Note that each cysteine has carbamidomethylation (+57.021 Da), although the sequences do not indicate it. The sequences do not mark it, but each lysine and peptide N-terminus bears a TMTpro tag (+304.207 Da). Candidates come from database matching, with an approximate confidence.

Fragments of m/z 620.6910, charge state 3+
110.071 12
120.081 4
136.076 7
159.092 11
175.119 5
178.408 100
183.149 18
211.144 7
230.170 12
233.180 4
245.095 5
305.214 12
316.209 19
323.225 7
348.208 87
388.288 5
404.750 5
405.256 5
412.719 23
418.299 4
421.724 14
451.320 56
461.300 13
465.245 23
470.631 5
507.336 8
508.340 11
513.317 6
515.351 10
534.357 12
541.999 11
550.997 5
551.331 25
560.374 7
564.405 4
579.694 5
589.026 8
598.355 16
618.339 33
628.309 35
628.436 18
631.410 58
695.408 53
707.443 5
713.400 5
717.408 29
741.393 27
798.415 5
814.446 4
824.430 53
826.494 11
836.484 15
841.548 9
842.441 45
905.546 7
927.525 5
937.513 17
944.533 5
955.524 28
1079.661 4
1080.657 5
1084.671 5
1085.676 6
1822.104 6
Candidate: CYLTLPLPM[+15.9949]K
Probability correct: 99%
PTMs: oxidation on M9 | Molecular formula: C73[13C]14H144N14[15N]4O21S2 | Precursor mass error: -1.8 ppm | Bond coverage: 9 of 9 | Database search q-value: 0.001 | Protein match: Ubiquitin carboxyl-terminal hydrolase 15 (USP15, Q9Y4E8) | Precursor neutral mass: 1859.051 Da | Cleavage: one end was not made by the enzyme
Peak annotations:
110.071 12 unassigned
120.081 4 unassigned
136.076 7 immonium Y
159.092 11 unassigned
175.119 5 unassigned
178.408 100 unassigned
183.149 18 int LP-CO
211.144 7 int LP
230.170 12 unassigned
233.180 4 unassigned
245.095 5 int PM[+15.9949]
305.214 12 whole tag
316.209 19 y3-CH4SO++
323.225 7 unassigned
348.208 87 y3++
388.288 5 unassigned
404.750 5 y4++
405.256 5 y4++ isotope
412.719 23 unassigned
418.299 4 unassigned
421.724 14 unassigned
451.320 56 y1
461.300 13 unassigned
465.245 23 b1
470.631 5 unassigned
507.336 8 unassigned
508.340 11 unassigned
513.317 6 unassigned
515.351 10 unassigned
534.357 12 y2-CH4SO
541.999 11 unassigned
550.997 5 unassigned
551.331 25 unassigned
560.374 7 unassigned
564.405 4 unassigned
579.694 5 unassigned
589.026 8 unassigned
598.355 16 y2
618.339 33 unassigned
628.309 35 b2
628.436 18 unassigned
631.410 58 y3-CH4SO
695.408 53 y3
707.443 5 unassigned
713.400 5 a3
717.408 29 unassigned
741.393 27 b3
798.415 5 unassigned
814.446 4 a4
824.430 53 b4-H2O
826.494 11 unassigned
836.484 15 unassigned
841.548 9 y5-CH4SO
842.441 45 b4
905.546 7 y5
927.525 5 a5
937.513 17 b5-H2O
944.533 5 unassigned
955.524 28 b5
1079.661 4 unassigned
1080.657 5 unassigned
1084.671 5 unassigned
1085.676 6 unassigned
1822.104 6 unassigned

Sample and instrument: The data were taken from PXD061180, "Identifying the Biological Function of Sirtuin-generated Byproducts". Organism: Homo sapiens. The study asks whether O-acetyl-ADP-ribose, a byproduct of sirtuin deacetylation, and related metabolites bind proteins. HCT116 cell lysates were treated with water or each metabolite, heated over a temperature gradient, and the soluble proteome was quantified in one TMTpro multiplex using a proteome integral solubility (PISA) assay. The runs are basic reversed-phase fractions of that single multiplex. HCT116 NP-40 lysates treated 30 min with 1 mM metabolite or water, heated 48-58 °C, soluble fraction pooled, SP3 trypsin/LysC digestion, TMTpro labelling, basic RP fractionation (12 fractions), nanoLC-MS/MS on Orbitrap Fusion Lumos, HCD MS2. Experimental condition: strain: HCT116; material: cell lysate; extract: soluble fraction after 48-58 °C heat gradient; multiplexed treatments: water control, O-acetyl-ADP-ribose, ADP-ribose, nicotinamide, NAD, AMP (1 mM each). Digestion of the proteins employed trypsin. The fragmentation method was HCD, and the measurements were made on Orbitrap Fusion Lumos.